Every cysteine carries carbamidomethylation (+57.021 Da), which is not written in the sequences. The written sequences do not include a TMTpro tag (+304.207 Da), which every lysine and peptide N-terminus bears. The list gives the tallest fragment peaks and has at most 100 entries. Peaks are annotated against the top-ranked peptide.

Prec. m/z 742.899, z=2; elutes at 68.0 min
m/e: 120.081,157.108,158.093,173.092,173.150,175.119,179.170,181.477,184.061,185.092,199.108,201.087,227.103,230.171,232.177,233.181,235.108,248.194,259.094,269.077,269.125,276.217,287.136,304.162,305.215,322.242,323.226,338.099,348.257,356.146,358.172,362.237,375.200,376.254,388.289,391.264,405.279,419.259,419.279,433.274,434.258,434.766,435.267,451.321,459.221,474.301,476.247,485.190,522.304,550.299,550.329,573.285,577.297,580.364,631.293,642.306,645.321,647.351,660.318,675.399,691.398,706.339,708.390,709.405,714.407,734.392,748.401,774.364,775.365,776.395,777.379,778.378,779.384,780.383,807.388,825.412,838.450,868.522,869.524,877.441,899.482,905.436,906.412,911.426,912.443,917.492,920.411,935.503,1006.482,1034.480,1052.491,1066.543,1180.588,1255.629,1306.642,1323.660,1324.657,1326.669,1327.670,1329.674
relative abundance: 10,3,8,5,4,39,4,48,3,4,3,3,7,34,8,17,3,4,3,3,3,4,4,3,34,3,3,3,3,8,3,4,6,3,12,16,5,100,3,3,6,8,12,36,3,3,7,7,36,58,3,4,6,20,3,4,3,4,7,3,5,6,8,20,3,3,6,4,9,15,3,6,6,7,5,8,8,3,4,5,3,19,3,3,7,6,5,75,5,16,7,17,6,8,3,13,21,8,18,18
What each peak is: 451.32 -> y(1); 580.36 -> y(2); 709.41 -> y(3); 838.45 -> y(4); 935.50 -> y(5); 1066.54 -> y(6); 419.26 -> b(1); 550.30 -> b(2); 647.35 -> b(3); 776.40 -> b(4); 905.44 -> b(5); 1034.48 -> b(6); 691.40 -> y(3)-18; 917.49 -> y(5)-18; 391.26 -> a(1); 522.30 -> a(2); 748.40 -> a(4); 877.44 -> a(5); 1006.48 -> a(6); 734.39 -> precursor-17(2+); 199.11 -> internal PE-28; 227.10 -> internal PE; 259.09 -> internal EE; 356.15 -> internal PEE; 485.19 -> internal PEEE; 305.22 -> intact tag
Rank 1: NMPEEEK, 99%
PTMs: only the fixed ones | Intensity explained: 50% | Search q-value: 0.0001 | Protein: Tetratricopeptide repeat protein 1 (Ttc1, Q91Z38) | Residues: 103-109 | Species: Mus musculus | Neutral mass: 1483.783 Da | Residues the ladder does not order: none

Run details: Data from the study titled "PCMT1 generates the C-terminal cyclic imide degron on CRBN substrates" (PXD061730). The study's record names Homo sapiens and Mus musculus. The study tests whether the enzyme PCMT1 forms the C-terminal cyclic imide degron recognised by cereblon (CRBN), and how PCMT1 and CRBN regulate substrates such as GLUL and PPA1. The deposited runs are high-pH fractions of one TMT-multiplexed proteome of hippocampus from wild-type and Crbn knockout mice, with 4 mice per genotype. Experimental condition: run type: fraction series; material: hippocampus; tmt channels: wild type and Crbn knockout mice (4 each); fraction: 7. The protease here was trypsin. Instrument used: Orbitrap Eclipse. Fragmentation used: HCD.